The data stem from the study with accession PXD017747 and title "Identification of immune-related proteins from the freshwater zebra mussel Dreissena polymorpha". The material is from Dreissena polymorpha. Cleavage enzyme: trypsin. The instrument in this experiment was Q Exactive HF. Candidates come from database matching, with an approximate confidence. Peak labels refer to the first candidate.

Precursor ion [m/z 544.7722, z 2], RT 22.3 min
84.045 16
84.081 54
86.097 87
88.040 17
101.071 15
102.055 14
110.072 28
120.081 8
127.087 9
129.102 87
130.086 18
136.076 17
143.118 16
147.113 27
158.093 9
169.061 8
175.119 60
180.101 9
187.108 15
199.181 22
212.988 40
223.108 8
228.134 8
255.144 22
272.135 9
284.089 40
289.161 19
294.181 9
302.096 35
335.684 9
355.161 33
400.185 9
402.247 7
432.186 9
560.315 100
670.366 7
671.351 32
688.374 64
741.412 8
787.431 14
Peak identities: y1 +R 175.119; y2 +N 289.161; y3 +I 402.247; y5 +GT 560.315; y6 +Q 688.374; y7 +V 787.431; b3 +EGD 302.096; y1-17 158.093; y2-17 272.135; y6-18 670.366; y6-17 671.351; y6-18^2 335.684; b2-18 169.061; b3-18 284.089; a1 102.055; int(VQ) 228.134; int(GDVQ) 400.185; immonium E-18 84.045; immonium L/I 86.097; immonium D 88.040; immonium Q 101.071
Suggested sequence: EGDVQGTINR
P(correct): 0.99
Matched intensity: 57%
Cleavages seen: 6 of 9
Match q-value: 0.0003
Organism: Dreissena polymorpha
Observed mass: 1087.530 Da